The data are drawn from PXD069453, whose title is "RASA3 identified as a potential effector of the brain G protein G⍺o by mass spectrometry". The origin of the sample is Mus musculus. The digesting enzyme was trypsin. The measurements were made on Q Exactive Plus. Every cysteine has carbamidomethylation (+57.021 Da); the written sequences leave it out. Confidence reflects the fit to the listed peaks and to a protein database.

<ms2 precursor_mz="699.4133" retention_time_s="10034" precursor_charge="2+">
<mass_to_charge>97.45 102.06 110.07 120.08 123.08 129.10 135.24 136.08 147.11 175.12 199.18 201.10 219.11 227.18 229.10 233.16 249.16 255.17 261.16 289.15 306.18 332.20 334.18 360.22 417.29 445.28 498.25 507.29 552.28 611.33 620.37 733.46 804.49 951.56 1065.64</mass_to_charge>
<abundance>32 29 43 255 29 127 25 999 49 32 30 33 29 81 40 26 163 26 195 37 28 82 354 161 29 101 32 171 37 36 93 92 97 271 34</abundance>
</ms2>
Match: IGYIFALLFVNK
P(correct): 0.99
Alternatives: -
Molecular formula: C71H108N14O15; Error: +0.1 ppm; Residues the ladder does not order: I1-Y3
Peak identities:
120.08: imm(F)
129.10: y1-H2O
136.08: imm(Y)
147.11: y1
199.18: internal LL-CO
219.11: internal FA
227.18: internal LL
261.16: y2
306.18: a3
332.20: internal IFA
334.18: b3
360.22: y3
445.28: internal IFAL
507.29: y4
733.46: y6
804.49: y7
951.56: y8